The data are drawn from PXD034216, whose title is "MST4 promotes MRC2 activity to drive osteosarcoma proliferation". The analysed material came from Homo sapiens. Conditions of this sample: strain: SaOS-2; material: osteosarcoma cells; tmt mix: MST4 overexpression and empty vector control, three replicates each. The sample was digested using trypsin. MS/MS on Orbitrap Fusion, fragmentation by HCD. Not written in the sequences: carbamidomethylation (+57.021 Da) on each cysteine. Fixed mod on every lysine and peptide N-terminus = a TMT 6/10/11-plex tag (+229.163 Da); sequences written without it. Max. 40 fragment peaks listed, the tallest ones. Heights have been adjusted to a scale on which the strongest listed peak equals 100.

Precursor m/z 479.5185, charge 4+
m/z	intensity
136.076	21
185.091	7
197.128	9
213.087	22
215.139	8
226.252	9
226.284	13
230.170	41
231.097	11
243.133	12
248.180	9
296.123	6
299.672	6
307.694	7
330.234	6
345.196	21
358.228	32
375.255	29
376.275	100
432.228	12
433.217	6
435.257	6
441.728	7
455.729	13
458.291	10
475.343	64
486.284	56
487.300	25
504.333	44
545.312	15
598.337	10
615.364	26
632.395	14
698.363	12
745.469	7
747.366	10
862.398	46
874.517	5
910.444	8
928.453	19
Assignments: y1 = 376.275, y2 = 504.333, y3 = 632.395, y4 = 745.469, y5 = 874.517, b1 = 358.228, b2 = 486.284, b4 = 698.363, b6 = 928.453, y2-NH3 = 487.300, y3-NH3 = 615.364, b6-H2O = 910.444, a1 = 330.234, a2 = 458.291, internal PD-CO = 185.091, internal PD = 213.087, internal EL-CO = 215.139, internal TE = 231.097, internal EL = 243.133, tag ion = 230.170
Likeliest peptide: QQPDTELEIQQK
Estimated probability: 0.99
Modifications: only the fixed ones | Chemical formula: C77[13C]8H141N19[15N]2O28 | Calculated monoisotopic mass: 1914.0464 Da | Bonds covered: 9 of 11 | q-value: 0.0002 | Species: Homo sapiens | Residues the ladder does not order: P3-D4, T5-E6